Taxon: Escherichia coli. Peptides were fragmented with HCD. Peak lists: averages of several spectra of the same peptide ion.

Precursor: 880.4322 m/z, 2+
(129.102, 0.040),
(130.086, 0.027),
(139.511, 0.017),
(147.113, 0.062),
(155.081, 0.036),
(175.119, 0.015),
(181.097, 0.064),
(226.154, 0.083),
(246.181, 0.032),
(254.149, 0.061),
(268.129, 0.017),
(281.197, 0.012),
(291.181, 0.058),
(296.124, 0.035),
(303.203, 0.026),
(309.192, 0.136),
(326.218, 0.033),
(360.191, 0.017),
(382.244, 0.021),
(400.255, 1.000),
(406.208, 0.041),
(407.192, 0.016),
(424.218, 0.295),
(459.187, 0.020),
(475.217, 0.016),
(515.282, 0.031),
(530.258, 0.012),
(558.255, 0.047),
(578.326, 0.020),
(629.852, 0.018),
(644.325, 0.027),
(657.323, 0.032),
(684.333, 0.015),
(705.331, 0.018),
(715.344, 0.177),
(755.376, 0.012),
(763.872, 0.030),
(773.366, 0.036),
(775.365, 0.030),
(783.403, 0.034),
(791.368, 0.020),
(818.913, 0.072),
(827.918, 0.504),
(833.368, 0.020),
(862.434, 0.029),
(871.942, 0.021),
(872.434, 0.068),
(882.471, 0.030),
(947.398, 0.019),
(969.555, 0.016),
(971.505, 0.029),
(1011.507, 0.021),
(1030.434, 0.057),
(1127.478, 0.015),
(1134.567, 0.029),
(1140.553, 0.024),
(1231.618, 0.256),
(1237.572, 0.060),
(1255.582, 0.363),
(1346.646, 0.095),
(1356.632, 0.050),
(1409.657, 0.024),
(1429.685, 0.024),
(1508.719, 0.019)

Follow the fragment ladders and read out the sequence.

The precursor ion (m/z 880.4322, charge 2+) has a neutral mass of 1758.850 Da.

Here is the y series, read from the C-terminus and starting from water plus a proton (19.018):
y1 147.113: +128.095 = K
y2 246.181: +99.068 = V
y3 303.203: +57.022 = G
y4 400.255: +97.052 = P
y5 515.282: +115.027 = D
y6 644.325: +129.043 = E
y7 773.366: +129.041 = E
y8 872.434: +99.068 = V
y9 971.505: +99.071 = V
y10 1134.567: +163.062 = Y
y11 1231.618: +97.051 = P
y12 1346.646: +115.028 = D
The whole peptide (MH+) lies 413.21 above the last y ion, matching an unread stretch

Reading, N- to C-terminus: {413.21}DPYVVEEDPGVK (unresolved stretches are given as masses).

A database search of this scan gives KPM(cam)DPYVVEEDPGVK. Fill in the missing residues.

413.21 Da is KPM(cam), whose residues add up to 413.210.
The peptide's calculated mass is 1758.850 Da.

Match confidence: very likely
What each peak is: y4 = 400.255 | y11 = 1231.618 | y12 = 1346.646 | b2 = 226.154 | y8 = 872.434 | y1 = 147.113 | int(PGV) = 254.149 | y1-H2O = 129.102 | y7 = 773.366 | y2 = 246.181 | y5 = 515.282 | y10 = 1134.567 | y9 = 971.505 | y1-NH3 = 130.086 | y6 = 644.325 | y3 = 303.203 | y4-H2O = 382.244 | int(PYV) = 360.191 | int(DPYV) = 475.217